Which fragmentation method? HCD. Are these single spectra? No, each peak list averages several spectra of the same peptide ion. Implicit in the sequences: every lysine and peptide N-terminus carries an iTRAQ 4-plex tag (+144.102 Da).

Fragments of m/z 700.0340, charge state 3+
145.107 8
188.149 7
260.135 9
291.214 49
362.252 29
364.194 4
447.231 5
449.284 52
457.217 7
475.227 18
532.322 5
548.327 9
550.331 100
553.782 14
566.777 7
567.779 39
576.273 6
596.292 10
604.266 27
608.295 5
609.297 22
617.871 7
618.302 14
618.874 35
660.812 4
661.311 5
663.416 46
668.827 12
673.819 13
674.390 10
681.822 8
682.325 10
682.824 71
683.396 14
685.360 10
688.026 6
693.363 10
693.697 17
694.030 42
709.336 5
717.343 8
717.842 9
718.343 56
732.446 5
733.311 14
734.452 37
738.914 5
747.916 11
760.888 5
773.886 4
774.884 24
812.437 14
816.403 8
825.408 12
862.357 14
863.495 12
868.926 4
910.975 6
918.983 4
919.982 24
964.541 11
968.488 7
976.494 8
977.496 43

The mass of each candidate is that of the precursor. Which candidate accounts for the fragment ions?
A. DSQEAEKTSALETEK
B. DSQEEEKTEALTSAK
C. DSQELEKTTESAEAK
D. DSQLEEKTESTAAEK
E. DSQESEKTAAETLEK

Chosen: B (DSQEEEKTEALTSAK). The number of matched b and y ions is 7 for A, 25 for B, 10 for C, 7 for D and 7 for E.

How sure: firm
Annotation: [(550.33, "y4"), (682.82, "b9^2"), (718.34, "b10^2"), (449.28, "y3"), (291.21, "y1"), (663.42, "y5"), (694.03, "prec-18^3"), (567.78, "b7^2"), (734.45, "y6"), (618.87, "y9^2"), (362.25, "y2"), (604.27, "b4"), (919.98, "y14^2"), (774.88, "b11^2"), (609.30, "b8-18^2"), (475.23, "b3"), (733.31, "b5"), (862.36, "b6"), (618.30, "b8^2"), (683.40, "y10^2"), (812.44, "y12^2"), (673.82, "b9-18^2"), (825.41, "b12^2"), (863.50, "y7"), (747.92, "y11^2"), (964.54, "y8"), (674.39, "y10-18^2"), (260.14, "b1"), (816.40, "b12-18^2"), (145.11, "cleaved tag"), (457.22, "b3-18"), (576.27, "a4"), (910.98, "y14-18^2"), (709.34, "b10-18^2"), (738.91, "y11-18^2"), (447.23, "a3"), (532.32, "y4-18"), (868.93, "b13^2")]